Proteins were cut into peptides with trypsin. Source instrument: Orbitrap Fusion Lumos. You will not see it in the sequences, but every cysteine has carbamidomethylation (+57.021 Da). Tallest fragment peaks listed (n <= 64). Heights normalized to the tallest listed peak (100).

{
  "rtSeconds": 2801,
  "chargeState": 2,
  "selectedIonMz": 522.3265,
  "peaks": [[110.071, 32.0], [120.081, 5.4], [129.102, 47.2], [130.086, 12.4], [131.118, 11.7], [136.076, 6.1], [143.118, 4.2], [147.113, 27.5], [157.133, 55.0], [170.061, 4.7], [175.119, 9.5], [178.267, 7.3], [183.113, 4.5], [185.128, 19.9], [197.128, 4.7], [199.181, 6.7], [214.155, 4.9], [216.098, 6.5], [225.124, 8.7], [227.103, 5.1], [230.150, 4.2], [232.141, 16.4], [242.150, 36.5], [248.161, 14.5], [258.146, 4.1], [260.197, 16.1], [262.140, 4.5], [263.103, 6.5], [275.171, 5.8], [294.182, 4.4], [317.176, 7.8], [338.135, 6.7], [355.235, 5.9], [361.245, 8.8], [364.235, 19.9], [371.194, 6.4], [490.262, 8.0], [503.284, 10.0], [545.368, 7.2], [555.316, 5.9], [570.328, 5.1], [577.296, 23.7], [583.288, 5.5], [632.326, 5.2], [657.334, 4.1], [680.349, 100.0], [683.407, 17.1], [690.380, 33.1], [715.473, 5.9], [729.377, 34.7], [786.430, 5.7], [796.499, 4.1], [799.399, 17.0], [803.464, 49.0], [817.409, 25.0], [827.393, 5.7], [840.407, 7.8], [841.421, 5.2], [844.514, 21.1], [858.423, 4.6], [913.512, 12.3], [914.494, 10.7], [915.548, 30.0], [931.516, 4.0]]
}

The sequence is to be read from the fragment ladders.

The precursor sits at m/z 522.3265 with charge 2+, so the neutral mass is 1042.638 Da.

y fragments, read from the C-terminus, starting with one water and one proton (19.018):
y1 147.113: +128.095 = K
y2 248.161: +101.048 = T
y3 361.245: +113.084 = L/I
y5 545.368: +184.123 = a gap, perhaps A + L/I
y7 715.473: +170.105 = a gap, perhaps A + V, or G + L/I
y8 844.514: +129.041 = E
y9 915.548: +71.034 = A
From the final y ion to the full peptide (MH+): 128.10 = K

b ladder, read from the N-terminal end, beginning with a proton (1.007):
b? 570.328: +569.321 = residues left unassigned
b? 683.407: +113.079 = L/I
b? 796.499: +113.092 = L/I
The last b ion falls 229.14 short of MH+ minus water, which corresponds to a gap, perhaps K + T

Joining the ladders at b 570.328 and y 545.368: 71.04 = A

That gives KAE<gap 170.105>ALLTK; these steps do not settle the rest. L is written for L/I.

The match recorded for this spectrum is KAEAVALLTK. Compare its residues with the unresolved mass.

The gap of 170.105 is AV, calculated 170.106.
Its calculated mass is 1042.639 Da, and the precursor gives 1042.638.

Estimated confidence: 0.99
Peak assignments: y1 at 147.113; y2 at 248.161; y3 at 361.245; y5 at 545.368; y7 at 715.473; y8 at 844.514; y9 at 915.548; b6 at 570.328; b7 at 683.407; b8 at 796.499; y1-H2O at 129.102; y1-NH3 at 130.086; y2-H2O at 230.150; b2-NH3 at 183.113
Probably mixed in: AIEPELQDK, 2+, precursor 521.77. Ions: b2 at 185.128; y2 at 262.140; y4 at 503.284; y5 at 632.326; y6 at 729.377; y7 at 858.423